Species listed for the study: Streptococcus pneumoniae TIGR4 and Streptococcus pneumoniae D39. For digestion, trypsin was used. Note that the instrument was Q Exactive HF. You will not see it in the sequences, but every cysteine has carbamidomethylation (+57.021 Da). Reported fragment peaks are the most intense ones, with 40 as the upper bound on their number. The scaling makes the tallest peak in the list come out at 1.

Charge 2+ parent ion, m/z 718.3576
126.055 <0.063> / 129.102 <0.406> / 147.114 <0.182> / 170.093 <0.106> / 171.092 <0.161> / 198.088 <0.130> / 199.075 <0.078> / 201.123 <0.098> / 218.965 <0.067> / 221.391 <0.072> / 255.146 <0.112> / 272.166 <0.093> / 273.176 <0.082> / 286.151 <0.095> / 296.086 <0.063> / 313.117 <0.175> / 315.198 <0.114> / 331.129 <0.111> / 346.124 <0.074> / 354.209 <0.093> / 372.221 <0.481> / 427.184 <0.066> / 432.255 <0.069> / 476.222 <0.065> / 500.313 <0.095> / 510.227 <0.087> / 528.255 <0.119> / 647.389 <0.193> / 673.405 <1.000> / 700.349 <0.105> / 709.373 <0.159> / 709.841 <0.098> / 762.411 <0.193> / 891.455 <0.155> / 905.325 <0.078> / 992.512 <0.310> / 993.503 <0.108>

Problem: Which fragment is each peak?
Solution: 372.221 is y4 | 129.102 is y1-H2O | 992.512 is y9 | 762.411 is y7 | 647.389 is y6 | 147.114 is y1 | 313.117 is b3-H2O | 891.455 is y8 | 198.088 is b2-H2O | 315.198 is y3 | 331.129 is b3 | 201.123 is y2-NH3 | 709.841 is prec-NH3++ | 500.313 is y5 | 199.075 is b2-NH3 | 346.124 is int. TED | 427.184 is b4-NH3

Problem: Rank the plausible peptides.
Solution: {"QSDLTEDFKGPAK": "99%"}

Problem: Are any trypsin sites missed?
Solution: 1, located after K9.

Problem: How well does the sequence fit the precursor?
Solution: The calculated value is m/z 718.3568, and the resulting error is +1.1 ppm.

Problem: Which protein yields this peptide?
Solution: Glycine--tRNA ligase beta subunit (glyS, Q04JM8, Streptococcus pneumoniae), residues 64 to 76.

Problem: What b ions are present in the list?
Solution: b3.